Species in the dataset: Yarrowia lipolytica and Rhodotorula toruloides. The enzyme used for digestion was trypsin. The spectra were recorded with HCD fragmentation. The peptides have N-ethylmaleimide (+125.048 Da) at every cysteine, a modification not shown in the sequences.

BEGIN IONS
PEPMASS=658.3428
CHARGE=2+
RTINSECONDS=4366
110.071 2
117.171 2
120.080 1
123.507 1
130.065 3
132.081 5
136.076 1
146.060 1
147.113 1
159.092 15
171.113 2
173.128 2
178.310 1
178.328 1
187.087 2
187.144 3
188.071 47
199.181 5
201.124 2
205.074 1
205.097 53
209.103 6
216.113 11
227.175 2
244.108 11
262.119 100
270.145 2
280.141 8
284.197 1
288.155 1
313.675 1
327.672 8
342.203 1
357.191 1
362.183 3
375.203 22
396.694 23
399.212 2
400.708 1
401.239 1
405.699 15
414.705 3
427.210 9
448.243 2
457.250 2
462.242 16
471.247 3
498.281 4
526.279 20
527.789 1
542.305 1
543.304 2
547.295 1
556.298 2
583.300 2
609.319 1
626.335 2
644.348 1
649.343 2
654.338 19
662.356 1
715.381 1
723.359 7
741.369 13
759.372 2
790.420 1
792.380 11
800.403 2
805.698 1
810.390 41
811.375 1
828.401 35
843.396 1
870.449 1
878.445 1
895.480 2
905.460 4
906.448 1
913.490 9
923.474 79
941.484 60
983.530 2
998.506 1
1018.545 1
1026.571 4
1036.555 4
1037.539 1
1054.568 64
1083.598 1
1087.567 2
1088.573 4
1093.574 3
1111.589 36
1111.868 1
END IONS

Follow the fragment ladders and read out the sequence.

Precursor: m/z 658.3428; charge: 2+; neutral mass: 1314.671 Da.

Starting from water plus a proton (19.018), the y series reads from the C-terminus:
y1 205.097: +186.079 = W
y2 262.119: +57.022 = G
y3 375.203: +113.084 = L/I
y? 662.356: +287.153 = a gap that may be M + R (this step gives no order)
y? 1036.555: +374.199 = unidentified residues
MH+ minus the last y ion: 279.12 = unidentified residues

b ladder as read from the N-terminus, with a proton (1.007) as the base:
b2 209.103: +208.096 = a gap that may be A + H (this step gives no order)
b3 280.141: +71.038 = A
b4 427.210: +147.069 = F
b5 526.279: +99.069 = V
b6 654.338: +128.059 = Q
b7 741.369: +87.031 = S
b8 828.401: +87.032 = S
b9 941.484: +113.083 = L/I
b10 1054.568: +113.084 = L/I
b11 1111.589: +57.021 = G
Last b ion to whole peptide (MH+, less water): 186.08 = W

These singly charged ions give only part of the sequence: <208.096>AFVQSSLLGW. Read L as L or I.

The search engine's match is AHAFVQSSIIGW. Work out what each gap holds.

AH weighs 208.096, for the gap of 208.096.
Calculated mass 1314.672 Da; observed 1314.671 Da.

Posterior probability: 0.99
Fragment assignments:
205.097,y1
262.119,y2
375.203,y3
662.356,y6
1036.555,y9
209.103,b2
280.141,b3
427.210,b4
526.279,b5
654.338,b6
327.672,b6(2+)
741.369,b7
828.401,b8
414.705,b8(2+)
941.484,b9
471.247,b9(2+)
1054.568,b10
527.789,b10(2+)
1111.589,b11
556.298,b11(2+)
187.087,y1-18
244.108,y2-18
357.191,y3-18
1018.545,y9-18
723.359,b7-18
362.183,b7-18(2+)
810.390,b8-18
811.375,b8-17
405.699,b8-18(2+)
923.474,b9-18
462.242,b9-18(2+)
1037.539,b10-17
1093.574,b11-18
547.295,b11-18(2+)
399.212,a4
498.281,a5
800.403,a8
913.490,a9
1026.571,a10
1083.598,a11
649.343,p-18(2+)
171.113,int(IG)
173.128,int(SI-28)
199.181,int(II-28)
201.124,int(SI)
227.175,int(II)
270.145,int(SSI-18)
284.197,int(IIG)
288.155,int(SSI)
401.239,int(SSII)
110.071,H immonium
120.080,F immonium
159.092,W immonium